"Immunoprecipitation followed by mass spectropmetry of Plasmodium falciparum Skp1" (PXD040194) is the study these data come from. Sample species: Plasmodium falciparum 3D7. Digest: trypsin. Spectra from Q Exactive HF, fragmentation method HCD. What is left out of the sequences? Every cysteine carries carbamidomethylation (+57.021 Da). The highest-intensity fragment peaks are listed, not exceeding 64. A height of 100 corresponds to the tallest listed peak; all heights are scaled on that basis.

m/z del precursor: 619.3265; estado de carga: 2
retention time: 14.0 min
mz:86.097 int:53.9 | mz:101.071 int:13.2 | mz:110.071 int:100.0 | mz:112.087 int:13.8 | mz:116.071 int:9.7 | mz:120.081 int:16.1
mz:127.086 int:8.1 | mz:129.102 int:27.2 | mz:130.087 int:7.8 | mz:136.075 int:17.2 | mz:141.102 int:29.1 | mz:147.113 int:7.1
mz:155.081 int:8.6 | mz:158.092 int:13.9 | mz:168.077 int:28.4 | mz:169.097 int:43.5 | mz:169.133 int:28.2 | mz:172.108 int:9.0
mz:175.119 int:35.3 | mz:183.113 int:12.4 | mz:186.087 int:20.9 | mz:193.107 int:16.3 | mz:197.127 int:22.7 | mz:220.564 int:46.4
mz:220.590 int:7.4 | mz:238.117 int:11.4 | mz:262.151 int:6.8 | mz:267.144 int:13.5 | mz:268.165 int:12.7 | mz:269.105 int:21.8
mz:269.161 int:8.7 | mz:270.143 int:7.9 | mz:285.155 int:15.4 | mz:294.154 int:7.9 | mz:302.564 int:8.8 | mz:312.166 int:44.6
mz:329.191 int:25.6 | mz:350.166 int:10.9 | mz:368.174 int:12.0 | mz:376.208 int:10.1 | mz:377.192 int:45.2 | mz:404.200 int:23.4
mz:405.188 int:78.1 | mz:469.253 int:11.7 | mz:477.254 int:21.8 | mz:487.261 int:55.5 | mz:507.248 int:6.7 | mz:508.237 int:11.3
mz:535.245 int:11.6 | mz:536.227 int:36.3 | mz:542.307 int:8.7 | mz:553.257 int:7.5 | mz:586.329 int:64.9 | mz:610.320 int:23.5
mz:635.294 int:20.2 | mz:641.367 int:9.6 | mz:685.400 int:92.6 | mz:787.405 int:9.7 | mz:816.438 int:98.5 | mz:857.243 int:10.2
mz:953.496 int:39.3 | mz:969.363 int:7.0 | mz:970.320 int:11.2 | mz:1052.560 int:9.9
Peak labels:
175.12: y1
329.19: y3
487.26: y5
586.33: y6
685.40: y7
816.44: y8
953.50: y9
477.25: y9^2
1052.56: y10
186.09: b2
285.16: b3
553.26: b5
312.17: y3-NH3
469.25: y5-H2O
168.08: b2-H2O
267.14: b3-H2O
404.20: b4-H2O
405.19: b4-NH3
535.25: b5-H2O
536.23: b5-NH3
635.29: b6-NH3
101.07: a1
158.09: a2
610.32: parent-H2O^2
127.09: PG-CO internal
155.08: PG internal
269.11: HM internal
294.15: GVH internal
368.17: VHM internal
110.07: Imm-H
112.09: Imm-R-NH3
Match: QGVHMVVGTPGR
Confidence in the match: 99%
Mods: none
Error: -1.0 ppm
Share of listed intensity explained: 64%
Cleavages seen: 8 of 11
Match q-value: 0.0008
Organism: Plasmodium falciparum
Observed mass: 1236.638 Da
Residues the ladder does not order: Q1-G2, G8-T9, P10-G11